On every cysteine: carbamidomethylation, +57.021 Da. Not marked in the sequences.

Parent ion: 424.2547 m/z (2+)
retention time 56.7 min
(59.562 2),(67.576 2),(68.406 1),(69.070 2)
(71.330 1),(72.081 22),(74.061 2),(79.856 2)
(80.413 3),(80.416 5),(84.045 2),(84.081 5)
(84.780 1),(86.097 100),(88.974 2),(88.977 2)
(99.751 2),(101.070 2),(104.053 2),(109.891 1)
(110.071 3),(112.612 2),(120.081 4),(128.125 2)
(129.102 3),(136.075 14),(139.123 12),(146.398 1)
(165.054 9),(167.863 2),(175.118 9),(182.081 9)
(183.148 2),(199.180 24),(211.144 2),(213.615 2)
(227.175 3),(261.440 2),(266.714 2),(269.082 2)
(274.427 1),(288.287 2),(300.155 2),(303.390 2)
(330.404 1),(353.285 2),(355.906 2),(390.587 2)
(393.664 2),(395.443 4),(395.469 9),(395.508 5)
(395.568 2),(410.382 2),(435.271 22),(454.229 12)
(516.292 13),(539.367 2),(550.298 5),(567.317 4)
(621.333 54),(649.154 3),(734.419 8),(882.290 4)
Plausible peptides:
1) IIADLFR: probable
PTMs: none; Formula: C40H66N10O10; Mass error: -1.8 ppm; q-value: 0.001; From protein: Putative sugar transporter (A0A3Q0KSV1); Location: 267-273; Observed mass: 846.495 Da
Peak annotations: y(1) at 175.118 | y(3) at 435.271 | y(4) at 550.298 | y(5) at 621.333 | y(6) at 734.419 | b(2) at 227.175 | a(2) at 199.180 | int(IAD) at 300.155 | L/I immonium at 86.097 | F immonium at 120.081

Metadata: Species of origin: Schistosoma mansoni. Experimental condition: material: esophageal fragment of adult worm; time: adult, 45 days after mouse infection. Enzyme used for proteolysis: trypsin. Spectra from Q Exactive HF.